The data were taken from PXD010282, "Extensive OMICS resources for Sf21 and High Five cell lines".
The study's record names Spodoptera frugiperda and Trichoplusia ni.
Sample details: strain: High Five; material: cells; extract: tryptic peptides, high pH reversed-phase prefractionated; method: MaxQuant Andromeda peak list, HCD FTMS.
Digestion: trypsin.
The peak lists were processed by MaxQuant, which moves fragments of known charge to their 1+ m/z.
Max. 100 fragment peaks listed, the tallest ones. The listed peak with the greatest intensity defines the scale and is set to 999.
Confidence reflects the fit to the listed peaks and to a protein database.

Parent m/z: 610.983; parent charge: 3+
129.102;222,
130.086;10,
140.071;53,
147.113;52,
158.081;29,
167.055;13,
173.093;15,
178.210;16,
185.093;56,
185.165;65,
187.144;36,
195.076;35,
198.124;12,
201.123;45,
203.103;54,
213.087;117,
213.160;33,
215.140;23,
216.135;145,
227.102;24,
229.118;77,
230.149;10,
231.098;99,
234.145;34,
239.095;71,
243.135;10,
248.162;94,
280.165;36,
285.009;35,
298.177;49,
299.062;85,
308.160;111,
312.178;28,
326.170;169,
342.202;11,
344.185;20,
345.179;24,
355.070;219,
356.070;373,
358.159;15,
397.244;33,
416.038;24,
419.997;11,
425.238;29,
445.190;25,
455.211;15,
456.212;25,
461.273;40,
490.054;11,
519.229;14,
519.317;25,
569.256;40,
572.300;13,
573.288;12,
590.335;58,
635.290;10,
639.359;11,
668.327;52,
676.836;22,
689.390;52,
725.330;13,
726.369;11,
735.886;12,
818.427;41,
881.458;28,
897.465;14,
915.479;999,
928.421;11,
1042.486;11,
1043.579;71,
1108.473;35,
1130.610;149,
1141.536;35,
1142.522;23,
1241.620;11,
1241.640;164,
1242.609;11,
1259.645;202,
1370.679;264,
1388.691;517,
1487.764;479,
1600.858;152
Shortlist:
  ETIVEESKPEVENVTK, probability 99%
Mods: none
Cleavages seen: 13 of 15
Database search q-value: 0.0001
Precursor neutral mass: 1829.927 Da
Order not fixed by the main ion series: E1-T2, N13-V14
Peaks accounted for:
129.10 → y1-H2O
130.09 → y1-NH3
147.11 → y1
185.17 → int IV-CO
187.14 → int TI-CO
198.12 → int SK-H2O
201.12 → int VT
203.10 → a2
213.09 → b2-H2O
213.16 → int IV
215.14 → int TI
216.14 → int SK
227.10 → int PE
229.12 → int VE
230.15 → y2-H2O
231.10 → b2
248.16 → y2
326.17 → b3-H2O
342.20 → int IVE
344.19 → b3
345.18 → int ESK
358.16 → int VEE
425.24 → b4-H2O
461.27 → y4
569.26 → int PEVEN
572.30 → b5
573.29 → y5-NH3
668.33 → int PEVENV
676.84 → b12-H2O++
689.39 → y6
818.43 → y7
897.47 → y8-H2O
915.48 → y8
1043.58 → y9
1130.61 → y10
1241.62 → b11
1241.64 → y11-H2O
1242.61 → y11-NH3
1259.65 → y11
1370.68 → b12
1388.69 → y12
1487.76 → y13
1600.86 → y14